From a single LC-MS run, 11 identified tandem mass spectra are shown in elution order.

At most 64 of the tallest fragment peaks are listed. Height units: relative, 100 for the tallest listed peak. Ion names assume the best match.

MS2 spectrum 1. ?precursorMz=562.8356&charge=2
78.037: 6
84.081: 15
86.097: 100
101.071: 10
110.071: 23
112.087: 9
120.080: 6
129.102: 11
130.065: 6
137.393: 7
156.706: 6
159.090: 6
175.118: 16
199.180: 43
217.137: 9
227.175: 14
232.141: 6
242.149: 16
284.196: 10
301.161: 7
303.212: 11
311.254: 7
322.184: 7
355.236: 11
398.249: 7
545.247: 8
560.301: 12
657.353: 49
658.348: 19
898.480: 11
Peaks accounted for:
ion	m/z
immonium K-17	84.081
immonium L/I	86.097
y1-18	129.102
a2	199.180
b2	227.175
int(IGA)	242.149
b3	284.196
b4	355.236
y6	560.301
y7	657.353
Suggested sequence: LIGALPPGATSK
How sure: 0.90

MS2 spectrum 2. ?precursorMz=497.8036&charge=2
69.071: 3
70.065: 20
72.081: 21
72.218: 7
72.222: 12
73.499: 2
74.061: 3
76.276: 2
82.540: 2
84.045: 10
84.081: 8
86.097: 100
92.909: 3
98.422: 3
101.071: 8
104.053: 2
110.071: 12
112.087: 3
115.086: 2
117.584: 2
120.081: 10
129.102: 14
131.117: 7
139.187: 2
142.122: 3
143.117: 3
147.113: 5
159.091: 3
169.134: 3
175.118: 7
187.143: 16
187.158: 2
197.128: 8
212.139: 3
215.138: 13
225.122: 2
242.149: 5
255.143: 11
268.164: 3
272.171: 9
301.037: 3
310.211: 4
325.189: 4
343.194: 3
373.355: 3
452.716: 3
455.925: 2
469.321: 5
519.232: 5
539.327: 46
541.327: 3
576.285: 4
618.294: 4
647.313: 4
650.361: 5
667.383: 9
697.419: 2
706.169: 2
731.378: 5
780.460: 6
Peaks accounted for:
ion	m/z
immonium P	70.065
immonium T	74.061
immonium Q-17	84.045
immonium L/I	86.097
immonium Q	101.071
immonium R-17	112.087
y1	175.118
a2	187.143
b2-18	197.128
b2	215.138
int(IQ)	242.149
y2-17	255.143
int(PGL)	268.164
y2	272.171
b3-18	310.211
int(TIQ)	343.194
y5	539.327
y6-17	650.361
y6	667.383
y7	780.460
Suggested sequence: ITIQPGLPR
How sure: 0.99

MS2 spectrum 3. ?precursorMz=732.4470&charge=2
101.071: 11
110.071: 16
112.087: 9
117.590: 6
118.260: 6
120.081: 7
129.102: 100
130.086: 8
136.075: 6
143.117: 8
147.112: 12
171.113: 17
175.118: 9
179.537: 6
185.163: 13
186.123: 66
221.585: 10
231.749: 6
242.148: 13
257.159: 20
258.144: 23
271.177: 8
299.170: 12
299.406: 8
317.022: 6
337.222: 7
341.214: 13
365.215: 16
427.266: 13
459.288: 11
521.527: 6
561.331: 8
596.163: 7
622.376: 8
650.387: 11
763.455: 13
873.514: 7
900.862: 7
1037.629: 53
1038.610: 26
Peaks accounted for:
ion	m/z
immonium Q	101.071
y1-18	129.102
y1-17	130.086
a2	143.117
y1	147.112
b2	171.113
b3	242.148
y2-18	257.159
y2-17	258.144
a4	271.177
b4	299.170
int(PGPI)	365.215
b5	427.266
y4	459.288
b14-18^2+	650.387
y10	1037.629
Suggested sequence: IGAGKPGPITLALQK
How sure: 0.90

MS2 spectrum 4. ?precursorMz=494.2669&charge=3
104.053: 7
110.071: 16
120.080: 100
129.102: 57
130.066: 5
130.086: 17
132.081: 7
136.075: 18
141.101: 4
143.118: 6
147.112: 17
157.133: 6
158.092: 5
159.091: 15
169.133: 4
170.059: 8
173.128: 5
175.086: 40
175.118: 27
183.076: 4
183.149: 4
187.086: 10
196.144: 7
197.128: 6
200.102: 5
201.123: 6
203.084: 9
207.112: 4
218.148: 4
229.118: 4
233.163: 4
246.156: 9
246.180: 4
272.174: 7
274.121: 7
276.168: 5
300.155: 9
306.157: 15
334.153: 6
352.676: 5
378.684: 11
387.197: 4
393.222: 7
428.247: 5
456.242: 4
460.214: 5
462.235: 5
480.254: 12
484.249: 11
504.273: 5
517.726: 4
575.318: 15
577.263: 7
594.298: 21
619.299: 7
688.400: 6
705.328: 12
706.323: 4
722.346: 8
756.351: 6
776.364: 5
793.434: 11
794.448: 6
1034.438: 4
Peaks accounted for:
ion	m/z
immonium F	120.080
y1-17	158.092
y1	175.118
y2	246.156
b2	276.168
int(ADI)	300.155
y6-18^2+	352.676
y3	393.222
int(KADI)	428.247
b4	462.235
y4	480.254
b5	575.318
y5-17	577.263
y5	594.298
b6	688.400
y6-17	705.328
y6	722.346
y7-17	776.364
Suggested sequence: FKADILAQNSFAR
How sure: 0.99

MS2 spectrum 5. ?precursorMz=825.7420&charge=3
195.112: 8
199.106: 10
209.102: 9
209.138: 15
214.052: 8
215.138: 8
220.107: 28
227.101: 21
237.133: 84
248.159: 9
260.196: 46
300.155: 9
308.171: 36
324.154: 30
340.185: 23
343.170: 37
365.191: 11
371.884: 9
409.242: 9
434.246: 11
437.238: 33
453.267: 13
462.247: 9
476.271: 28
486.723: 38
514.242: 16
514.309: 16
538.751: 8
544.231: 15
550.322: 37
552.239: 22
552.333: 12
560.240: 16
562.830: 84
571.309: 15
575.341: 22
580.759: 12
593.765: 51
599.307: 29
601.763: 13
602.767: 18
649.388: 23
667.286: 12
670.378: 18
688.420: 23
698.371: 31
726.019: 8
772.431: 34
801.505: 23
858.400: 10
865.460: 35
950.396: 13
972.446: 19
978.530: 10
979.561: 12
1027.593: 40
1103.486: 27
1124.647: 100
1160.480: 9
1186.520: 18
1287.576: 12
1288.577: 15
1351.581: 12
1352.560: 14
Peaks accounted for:
ion	m/z
int(PP)	195.112
int(PE-28)	199.106
int(HA)	209.102
a2	209.138
int(PE)	227.101
b2	237.133
y2	260.196
b6^2+	300.155
b3	308.171
int(PPE)	324.154
int(PEI)	340.185
b4	365.191
int(PPEI)	437.238
int(PEII)	453.267
b5	462.247
y4	476.271
b10^2+	486.723
y9^2+	514.309
int(PPEII)	550.322
b11^2+	552.239
y10^2+	562.830
a6	571.309
y5	575.341
b12-18^2+	593.765
b6	599.307
b12^2+	602.767
int(PPEIIV)	649.388
b13-18^2+	667.286
a7	670.378
y6	688.420
b7	698.371
y7	801.505
b8	858.400
b10	972.446
y9	1027.593
b11	1103.486
y10	1124.647
b12-18	1186.520
b13-64	1287.576
b13-64 isotope	1288.577
b13	1351.581
Suggested sequence: VHAGPHVC(+57.02)GGMTM(+15.99)PPEIIVSEIK
How sure: 0.99

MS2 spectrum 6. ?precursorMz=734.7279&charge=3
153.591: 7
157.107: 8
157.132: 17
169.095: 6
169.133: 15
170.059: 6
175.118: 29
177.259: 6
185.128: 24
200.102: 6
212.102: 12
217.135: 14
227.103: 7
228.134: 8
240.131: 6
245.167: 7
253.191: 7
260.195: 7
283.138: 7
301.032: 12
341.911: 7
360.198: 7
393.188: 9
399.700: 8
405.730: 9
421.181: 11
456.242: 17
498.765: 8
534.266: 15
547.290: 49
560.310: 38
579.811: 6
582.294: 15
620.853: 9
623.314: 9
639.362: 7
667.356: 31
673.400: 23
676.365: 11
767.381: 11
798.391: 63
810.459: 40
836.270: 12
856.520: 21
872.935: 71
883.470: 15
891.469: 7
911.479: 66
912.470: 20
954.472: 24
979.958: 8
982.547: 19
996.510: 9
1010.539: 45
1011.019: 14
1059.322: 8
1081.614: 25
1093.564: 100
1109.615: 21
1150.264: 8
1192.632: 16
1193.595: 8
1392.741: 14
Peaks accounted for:
ion	m/z
y1-18	157.107
int(PA)	169.095
y1	175.118
int(NP)	212.102
int(PE)	227.103
y3	360.198
b7^2+	399.700
y7^2+	405.730
int(PADH)	421.181
b8^2+	456.242
y9^2+	498.765
int(PADHI)	534.266
y10^2+	547.290
y5	560.310
b12^2+	639.362
b6	667.356
y6	673.400
b7	798.391
y7	810.459
b8	911.479
a9	982.547
y9	996.510
b9	1010.539
a10	1081.614
y10	1093.564
b10	1109.615
y11	1192.632
b13	1392.741
Suggested sequence: RNPEGLMLVVPADHIVTGQR
How sure: 0.99

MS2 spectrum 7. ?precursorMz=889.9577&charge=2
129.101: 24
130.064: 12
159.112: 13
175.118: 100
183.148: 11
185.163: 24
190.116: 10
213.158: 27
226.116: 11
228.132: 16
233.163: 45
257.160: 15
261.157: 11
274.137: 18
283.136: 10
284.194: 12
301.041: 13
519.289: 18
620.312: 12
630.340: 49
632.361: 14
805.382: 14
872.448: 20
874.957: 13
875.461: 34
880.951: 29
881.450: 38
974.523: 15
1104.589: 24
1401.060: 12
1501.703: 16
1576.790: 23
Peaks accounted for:
ion	m/z
y1	175.118
a2	233.163
y2-17	257.160
b2	261.157
y5	519.289
y11^2+	630.340
y6	632.361
b7	805.382
y8	875.461
parent-18^2+	880.951
parent-17^2+	881.450
y9	974.523
y14-17	1501.703
Suggested sequence: LFSGDREVGWISSAVR
How sure: 0.90

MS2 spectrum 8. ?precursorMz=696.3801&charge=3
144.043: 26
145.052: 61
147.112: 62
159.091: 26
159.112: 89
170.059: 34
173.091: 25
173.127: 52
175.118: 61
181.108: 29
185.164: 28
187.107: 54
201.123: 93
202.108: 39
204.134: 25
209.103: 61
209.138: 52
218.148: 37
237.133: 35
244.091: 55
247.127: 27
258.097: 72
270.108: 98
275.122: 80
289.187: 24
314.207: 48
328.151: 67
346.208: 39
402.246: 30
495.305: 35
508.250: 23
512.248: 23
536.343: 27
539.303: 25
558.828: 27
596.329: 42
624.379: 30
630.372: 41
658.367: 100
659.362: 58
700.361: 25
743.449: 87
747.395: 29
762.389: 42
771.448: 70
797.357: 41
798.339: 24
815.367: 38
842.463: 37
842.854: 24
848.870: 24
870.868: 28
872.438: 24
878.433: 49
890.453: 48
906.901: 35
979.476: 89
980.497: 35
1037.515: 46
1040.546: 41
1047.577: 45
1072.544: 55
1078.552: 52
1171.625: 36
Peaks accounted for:
ion	m/z
y1	147.112
b4	495.305
y4	536.343
a5	630.372
b5	658.367
a6	743.449
b6	771.448
b9	1040.546
y9	1047.577
Suggested sequence: RQPLYLPGDPSNNVYLLK
How sure: 0.90
Probably mixed in: HVEAAGYSVVTEFVGHGIGR, 3+, precursor 695.69. Ions: y1 175.118, b2 237.133, y4 402.246, b5 508.250, y5 539.303, b8 815.367, y8 842.463, y10 1072.544, y11 1171.625

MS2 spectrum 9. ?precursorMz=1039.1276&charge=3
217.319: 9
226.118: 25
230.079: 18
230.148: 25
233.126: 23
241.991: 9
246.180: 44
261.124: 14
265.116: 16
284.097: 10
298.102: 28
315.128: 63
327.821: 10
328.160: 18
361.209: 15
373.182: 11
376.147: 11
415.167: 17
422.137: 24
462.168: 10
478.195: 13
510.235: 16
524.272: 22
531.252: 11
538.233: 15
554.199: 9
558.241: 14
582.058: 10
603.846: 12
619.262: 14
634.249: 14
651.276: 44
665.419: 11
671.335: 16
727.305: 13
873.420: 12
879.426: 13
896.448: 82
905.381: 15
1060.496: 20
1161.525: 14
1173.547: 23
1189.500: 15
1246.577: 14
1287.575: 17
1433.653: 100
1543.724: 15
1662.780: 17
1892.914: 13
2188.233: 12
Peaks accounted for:
ion	m/z
int(PQ)	226.118
int(TK)	230.148
int(PY-28)	233.126
y2	246.180
int(PY)	261.124
b3-17	298.102
b3	315.128
int(NNV)	328.160
y3	361.209
int(WNN)	415.167
b4	478.195
y4	524.272
int(PQFYD)	651.276
y5	671.335
y7-17	879.426
y7	896.448
y10	1173.547
b21-18^2+	1287.575
y12	1433.653
y13-18	1543.724
y14	1662.780
Suggested sequence: GQEYM(+15.99)WWNNVETKPYGGYPQFYDVK
How sure: 0.90

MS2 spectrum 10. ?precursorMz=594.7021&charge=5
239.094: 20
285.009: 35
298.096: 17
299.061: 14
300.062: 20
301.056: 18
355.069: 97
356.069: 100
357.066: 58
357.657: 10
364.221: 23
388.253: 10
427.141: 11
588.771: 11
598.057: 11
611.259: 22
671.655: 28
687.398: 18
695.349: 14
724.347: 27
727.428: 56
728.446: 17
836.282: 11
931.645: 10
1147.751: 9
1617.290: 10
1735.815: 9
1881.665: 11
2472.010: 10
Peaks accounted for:
ion	m/z
b2	298.096
y6^2+	364.221
y3	388.253
b3	427.141
b5	611.259
b18^3+	671.655
b6	724.347
y6	727.428
Suggested sequence: C(+57.02)HELALLADELLHTHGSDVMPLEQLK
How sure: 0.90

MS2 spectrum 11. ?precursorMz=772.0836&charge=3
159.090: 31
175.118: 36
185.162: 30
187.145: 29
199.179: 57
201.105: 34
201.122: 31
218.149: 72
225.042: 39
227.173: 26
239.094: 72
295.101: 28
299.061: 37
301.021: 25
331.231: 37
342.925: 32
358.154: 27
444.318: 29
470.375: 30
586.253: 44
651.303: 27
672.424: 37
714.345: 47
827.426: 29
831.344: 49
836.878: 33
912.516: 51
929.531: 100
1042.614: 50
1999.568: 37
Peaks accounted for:
ion	m/z
y2-17	201.122
y2	218.149
y3	331.231
y4	444.318
y6	672.424
y8-17	912.516
y8	929.531
y9	1042.614
Suggested sequence: KVPMDQLMDTLIQEVELLAK
How sure: 0.90

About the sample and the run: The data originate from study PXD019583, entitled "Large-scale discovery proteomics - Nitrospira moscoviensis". Taxonomy: Nitrospira moscoviensis. Experimental condition: run type: fraction series; strain: M-1; genome: NZ_CP011801.1; material: cells; medium: NOB mineral salts medium with nitrite; setting: membrane bioreactor, steady state; extract: soluble protein fraction, high pH reversed-phase fractionated; fraction: high pH fraction 6. Cleaved with trypsin. Acquisition was done on Q Exactive.